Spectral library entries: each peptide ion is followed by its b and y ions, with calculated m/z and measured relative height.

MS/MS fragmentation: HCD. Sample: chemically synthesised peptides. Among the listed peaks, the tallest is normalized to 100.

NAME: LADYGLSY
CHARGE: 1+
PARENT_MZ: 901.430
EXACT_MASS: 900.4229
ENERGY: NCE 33
#m/z,INTENSITY (%),label
182.081,9,y1
185.128,24,b2
269.113,37,y2
300.155,100,b3
382.197,4,y3
439.219,2,y4
463.219,3,b4
520.240,60,b5
602.282,4,y5
633.324,10,b6
720.356,5,b7

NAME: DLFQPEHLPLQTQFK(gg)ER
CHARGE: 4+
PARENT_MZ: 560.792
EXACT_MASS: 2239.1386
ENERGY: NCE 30
#m/z,INTENSITY (%),label
175.119,11,y1
229.118,51,b2
273.653,2,y3 2+
304.162,14,y2
347.188,7,y4 2+
376.187,8,b3
411.217,2,y5 2+
461.741,9,y6 2+
504.245,3,b4
525.770,2,y7 2+
546.299,37,y3
547.290,9,y12 3+
579.641,16,y13 3+
582.312,2,y8 2+
595.814,3,b10 2+
622.327,12,y14 3+
630.838,26,y9 2+
671.350,6,y15 3+
687.380,22,y10 2+
693.368,71,y4
755.910,12,y11 2+
820.431,3,y12 2+
821.426,29,y5
867.400,3,b7
868.958,100,y13 2+
922.474,45,y6
980.484,2,b8
1033.521,5,b16 2+
1050.533,12,y7
1163.617,3,y8
1260.670,25,y9
1373.754,2,y10

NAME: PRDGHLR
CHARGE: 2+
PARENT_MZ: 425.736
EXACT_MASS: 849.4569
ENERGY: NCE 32
#m/z,INTENSITY (%),label
175.119,100,y1
254.161,25,b2
282.138,27,b5 2+
288.203,20,y2
369.188,14,b3
377.209,14,y6 2+
425.262,10,y3
482.283,32,y4
563.268,48,b5
597.310,51,y5
676.353,11,b6

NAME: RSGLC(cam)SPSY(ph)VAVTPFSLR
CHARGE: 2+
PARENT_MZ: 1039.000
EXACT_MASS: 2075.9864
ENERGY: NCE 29
#m/z,INTENSITY (%),label
175.119,37,y1
244.140,43,b2
288.203,8,y2
301.162,10,b3
375.235,7,y3
414.246,19,b4
574.277,27,b5
619.356,100,y5
661.309,54,b6
720.404,87,y6
819.472,14,y7
845.393,7,b8
890.509,16,y8
1187.491,15,b10
1258.529,10,b11
1357.597,54,b12
1416.692,33,y12
1458.645,24,b13
1503.724,15,y13